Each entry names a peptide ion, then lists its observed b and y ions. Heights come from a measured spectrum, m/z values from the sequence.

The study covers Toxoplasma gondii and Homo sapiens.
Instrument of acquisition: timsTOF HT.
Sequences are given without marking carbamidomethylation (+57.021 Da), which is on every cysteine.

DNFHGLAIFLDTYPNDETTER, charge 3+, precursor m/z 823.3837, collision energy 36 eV
	481.215; 51 (y(8)^2)
	506.257; 77 (y(4))
	508.253; 42 (b(9)^2)
	514.204; 63 (b(4))
	562.746; 69 (y(9)^2)
	564.795; 48 (b(10)^2)
	622.309; 100 (b(11)^2)
	672.833; 41 (b(12)^2)
	684.310; 33 (b(6))
	864.369; 40 (y(7))
	868.431; 42 (b(8))
	961.422; 66 (y(8))
	1015.500; 40 (b(9))
	1128.584; 60 (b(10))
	1243.611; 70 (b(11))

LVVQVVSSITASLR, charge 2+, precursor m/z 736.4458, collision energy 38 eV
	375.235; 38 (y(3))
	446.272; 32 (y(4))
	539.355; 27 (b(5))
	547.320; 62 (y(5))
	638.424; 40 (b(6))
	660.404; 28 (y(6))
	747.436; 55 (y(7))
	834.468; 100 (y(8))

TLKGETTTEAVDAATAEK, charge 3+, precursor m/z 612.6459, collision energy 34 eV
	400.255; 51 (b(4))
	448.240; 83 (y(4))
	516.764; 65 (b(10)^2)
	519.277; 77 (y(5))
	529.298; 45 (b(5))
	590.314; 71 (y(6))
	603.796; 58 (y(12)^2)
	705.341; 35 (y(7))
	731.393; 35 (b(7))
	747.352; 100 (y(15)^2)
	804.410; 78 (y(8))
	875.447; 45 (y(9))
	961.484; 71 (b(9))
	1032.521; 65 (b(10))